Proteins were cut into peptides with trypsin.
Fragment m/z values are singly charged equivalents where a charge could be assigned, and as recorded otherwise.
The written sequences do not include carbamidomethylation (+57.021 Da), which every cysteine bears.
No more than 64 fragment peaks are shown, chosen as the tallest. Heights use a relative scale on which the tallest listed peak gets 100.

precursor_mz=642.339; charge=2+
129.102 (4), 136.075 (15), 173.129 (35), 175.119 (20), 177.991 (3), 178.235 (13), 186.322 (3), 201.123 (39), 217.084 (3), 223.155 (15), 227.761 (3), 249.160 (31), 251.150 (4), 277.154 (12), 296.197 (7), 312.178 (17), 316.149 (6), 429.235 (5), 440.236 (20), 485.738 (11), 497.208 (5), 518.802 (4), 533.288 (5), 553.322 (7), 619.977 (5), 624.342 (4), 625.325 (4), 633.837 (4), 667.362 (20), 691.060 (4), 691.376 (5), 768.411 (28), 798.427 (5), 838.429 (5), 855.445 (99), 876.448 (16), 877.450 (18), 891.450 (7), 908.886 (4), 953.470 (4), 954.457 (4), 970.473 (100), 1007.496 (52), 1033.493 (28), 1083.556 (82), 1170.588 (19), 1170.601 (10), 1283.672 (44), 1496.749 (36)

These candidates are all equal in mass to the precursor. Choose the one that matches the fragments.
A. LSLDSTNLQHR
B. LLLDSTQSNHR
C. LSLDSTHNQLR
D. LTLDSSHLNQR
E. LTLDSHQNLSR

Answer: A (LSLDSTNLQHR).

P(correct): 99%
Marked peaks: {"173.13": "a2", "175.12": "y1", "201.12": "b2", "296.20": "b3-18", "312.18": "y2", "316.15": "int SLD", "429.24": "b4", "440.24": "y3", "485.74": "y8^2", "553.32": "y4", "667.36": "y5", "768.41": "y6", "855.45": "y7", "970.47": "y8", "1083.56": "y9", "1170.59": "y10", "1283.67": "p"}